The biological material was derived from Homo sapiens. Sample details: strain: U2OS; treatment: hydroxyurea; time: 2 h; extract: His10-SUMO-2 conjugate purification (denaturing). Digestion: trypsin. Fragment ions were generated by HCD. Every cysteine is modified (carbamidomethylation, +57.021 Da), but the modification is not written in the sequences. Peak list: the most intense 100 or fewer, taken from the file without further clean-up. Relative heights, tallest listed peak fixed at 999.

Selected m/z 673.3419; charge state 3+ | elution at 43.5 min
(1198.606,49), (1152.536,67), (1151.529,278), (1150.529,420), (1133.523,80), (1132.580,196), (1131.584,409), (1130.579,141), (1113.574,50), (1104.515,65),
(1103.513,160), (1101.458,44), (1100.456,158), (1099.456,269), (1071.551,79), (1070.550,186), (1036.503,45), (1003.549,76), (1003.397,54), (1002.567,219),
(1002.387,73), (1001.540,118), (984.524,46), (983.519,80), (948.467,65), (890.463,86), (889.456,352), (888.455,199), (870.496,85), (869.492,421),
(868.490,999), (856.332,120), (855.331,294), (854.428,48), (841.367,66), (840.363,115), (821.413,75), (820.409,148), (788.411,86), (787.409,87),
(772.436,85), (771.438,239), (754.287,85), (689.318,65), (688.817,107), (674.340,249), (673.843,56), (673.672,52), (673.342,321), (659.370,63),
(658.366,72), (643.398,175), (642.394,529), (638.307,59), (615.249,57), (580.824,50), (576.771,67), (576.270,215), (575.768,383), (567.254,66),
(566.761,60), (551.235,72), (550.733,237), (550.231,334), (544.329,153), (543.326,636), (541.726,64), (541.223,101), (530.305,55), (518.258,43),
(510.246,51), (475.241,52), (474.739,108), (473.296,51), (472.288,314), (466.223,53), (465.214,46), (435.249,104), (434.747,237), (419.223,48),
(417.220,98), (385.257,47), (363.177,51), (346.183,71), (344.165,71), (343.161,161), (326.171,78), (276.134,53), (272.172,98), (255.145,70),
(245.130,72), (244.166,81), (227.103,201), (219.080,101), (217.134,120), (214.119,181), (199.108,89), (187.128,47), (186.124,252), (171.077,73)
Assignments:
272.172: y2+ +PR
385.257: y3+ +L
472.288: y4+ +S
543.326: y5+ +A
642.394: y6+ +V
771.438: y7+ +E
868.490: y8+ +P
434.747: y8++
983.519: y9+ +D
1070.550: y10+ +S
1198.606: y11+ +Q
854.428: y15++
820.409: b7+
948.467: b8+ +Q
474.739: b8++
518.258: b9++ +S
1150.529: b10+ +D
575.768: b10++
688.817: b12++ +PE
255.145: y2-NH3+
466.223: b8-NH3++
566.761: b10-H2O++
567.254: b10-NH3++
673.342: precursor+++
199.108: internal-PE-CO
227.103: internal-PE
276.134: internal-FQ
326.171: internal-PEV
363.177: internal-PQH
510.246: internal-PQHF
638.307: internal-PQHFQ
435.249: y8++ M+1
473.296: y4+ M+1
475.241: b8++ M+1
544.329: y5+ M+1
576.270: b10++ M+1
576.771: b10++ M+2
643.398: y6+ M+1
673.672: precursor+++ M+1
689.318: b12++ M+1
772.436: y7+ M+1
821.413: b7+ M+1
869.492: y8+ M+1
870.496: y8+ M+2
984.524: y9+ M+1
1071.551: y10+ M+1
1151.529: b10+ M+1
1152.536: b10+ M+2
Peptide: [-17.0265]-QAKPQHFQSDPEVASLPR
Reliability: secure, 99%
Elemental formula: C89H136N26O28
Monoisotopic mass: 2017.0017 Da
Matched intensity: 55%
Cleavages seen: 11 of 17
Protein match: Sal-like protein 1 (SALL1, Q9NSC2)
Protein's organism: Homo sapiens
Measured neutral mass: 2017.004 Da